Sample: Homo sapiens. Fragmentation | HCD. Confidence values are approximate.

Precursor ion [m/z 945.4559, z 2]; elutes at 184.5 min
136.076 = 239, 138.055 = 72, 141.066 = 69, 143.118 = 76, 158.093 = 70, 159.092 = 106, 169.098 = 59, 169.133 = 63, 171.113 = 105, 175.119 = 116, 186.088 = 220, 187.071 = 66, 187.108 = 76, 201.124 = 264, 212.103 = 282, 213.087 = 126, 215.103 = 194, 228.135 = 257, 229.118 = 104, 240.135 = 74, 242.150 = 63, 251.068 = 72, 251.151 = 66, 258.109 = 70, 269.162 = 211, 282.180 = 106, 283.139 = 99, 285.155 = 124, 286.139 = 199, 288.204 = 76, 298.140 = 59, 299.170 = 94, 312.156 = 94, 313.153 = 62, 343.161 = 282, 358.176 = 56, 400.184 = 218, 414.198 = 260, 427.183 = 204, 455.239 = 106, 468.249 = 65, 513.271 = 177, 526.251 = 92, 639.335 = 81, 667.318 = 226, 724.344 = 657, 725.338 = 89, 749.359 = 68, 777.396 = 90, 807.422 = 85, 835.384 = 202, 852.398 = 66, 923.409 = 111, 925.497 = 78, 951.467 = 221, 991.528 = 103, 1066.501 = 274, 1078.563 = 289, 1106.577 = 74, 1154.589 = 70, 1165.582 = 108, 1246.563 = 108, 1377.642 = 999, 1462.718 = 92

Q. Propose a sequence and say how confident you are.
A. VDINAPDVDVQGPDWHL (99%)

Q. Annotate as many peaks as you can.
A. 159.092 immonium W | 187.108 a2 | 215.103 b2 | 251.151 y2-H2O | 269.162 y2 | 283.139 int NAP | 285.155 int VQG | 299.170 int INA | 312.156 int PDV | 343.161 int DIN | 400.184 int DVQG | 414.198 int DINA | 427.183 int PDVD | 455.239 y3 | 513.271 b5 | 526.251 int PDVDV | 667.318 y5 | 724.344 y6 | 725.338 b7 | 835.384 y7-NH3 | 852.398 y7 | 951.467 y8 | 1066.501 y9 | 1165.582 y10 | 1377.642 y12

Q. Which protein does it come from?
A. Neuroblast differentiation-associated protein AHNAK (AHNAK, Q09666), residues 3132 to 3148.